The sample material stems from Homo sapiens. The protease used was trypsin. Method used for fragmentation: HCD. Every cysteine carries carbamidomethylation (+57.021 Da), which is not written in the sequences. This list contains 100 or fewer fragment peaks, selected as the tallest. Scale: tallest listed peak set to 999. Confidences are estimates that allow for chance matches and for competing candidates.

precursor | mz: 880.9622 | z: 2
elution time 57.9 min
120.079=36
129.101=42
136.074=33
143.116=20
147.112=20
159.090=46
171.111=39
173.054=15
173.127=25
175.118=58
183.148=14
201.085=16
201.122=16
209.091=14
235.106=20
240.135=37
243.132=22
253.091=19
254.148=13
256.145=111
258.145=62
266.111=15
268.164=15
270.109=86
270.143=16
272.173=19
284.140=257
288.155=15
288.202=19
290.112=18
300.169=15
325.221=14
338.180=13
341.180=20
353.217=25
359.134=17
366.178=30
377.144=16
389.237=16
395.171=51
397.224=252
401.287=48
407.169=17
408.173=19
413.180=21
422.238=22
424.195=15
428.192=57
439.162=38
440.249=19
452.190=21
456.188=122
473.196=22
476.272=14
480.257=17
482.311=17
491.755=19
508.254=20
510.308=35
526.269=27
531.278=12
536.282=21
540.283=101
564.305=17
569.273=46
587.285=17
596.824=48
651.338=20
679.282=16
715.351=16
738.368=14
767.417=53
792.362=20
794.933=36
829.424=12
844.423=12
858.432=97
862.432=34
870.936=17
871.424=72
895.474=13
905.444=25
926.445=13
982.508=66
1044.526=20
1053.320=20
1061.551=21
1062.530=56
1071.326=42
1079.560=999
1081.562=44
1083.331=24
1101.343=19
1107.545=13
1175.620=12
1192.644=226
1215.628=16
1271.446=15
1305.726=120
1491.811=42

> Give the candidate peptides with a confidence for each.
(+43.01)-EPWLLPSQHNDIIR 90%

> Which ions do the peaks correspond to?
159.090	imm(W)
173.054	b1
175.118	y1
256.145	int. PW-CO
270.109	b2
272.173	int. WL-CO
284.140	int. PW
288.202	y2
300.169	int. WL
397.224	int. PWL
401.287	y3
428.192	a3
456.188	b3
491.755	y8++
510.308	int. PWLL
531.278	y9-H2O++
540.283	y9++
569.273	b4
596.824	y10++
679.282	int. PSQHND
767.417	y6
794.933	y13++
895.474	y7
982.508	y8
1061.551	y9-H2O
1062.530	y9-NH3
1079.560	y9
1175.620	y10-NH3
1192.644	y10
1305.726	y11
1491.811	y12

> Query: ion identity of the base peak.
m/z 1079.560 is identified as y9, representing the last 9 residues (PSQHNDIIR), charge 1+.

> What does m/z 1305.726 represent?
The ion observed at m/z 1305.726 is y11. It represents the last 11 residues (LLPSQHNDIIR), charge 1+.

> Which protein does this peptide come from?
Neutral alpha-glucosidase AB (GANAB, Q14697), residues 685 to 698.